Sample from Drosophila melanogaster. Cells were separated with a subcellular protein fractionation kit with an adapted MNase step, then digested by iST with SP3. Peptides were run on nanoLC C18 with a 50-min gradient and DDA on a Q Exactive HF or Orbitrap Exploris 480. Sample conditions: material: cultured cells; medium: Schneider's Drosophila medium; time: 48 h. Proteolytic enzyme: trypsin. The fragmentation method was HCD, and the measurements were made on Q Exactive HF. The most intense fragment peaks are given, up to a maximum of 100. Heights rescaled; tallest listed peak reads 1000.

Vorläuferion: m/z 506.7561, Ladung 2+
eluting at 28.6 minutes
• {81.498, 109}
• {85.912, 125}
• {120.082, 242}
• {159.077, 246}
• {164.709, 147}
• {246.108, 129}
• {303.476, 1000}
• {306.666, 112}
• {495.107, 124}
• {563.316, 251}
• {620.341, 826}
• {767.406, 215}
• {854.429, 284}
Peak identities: 563.316 y5 | 620.341 y6 +G | 767.406 y7 +F | 854.429 y8 +S | 159.077 b2 +TG | 246.108 b3 +S | 120.082 imm. F
Leading candidate: TGSFGSTTVR
Probability correct: 90%
Modifications: none
Chemical formula: C42H69N13O16
Share of listed intensity explained: 58%
Bond coverage: 4 of 9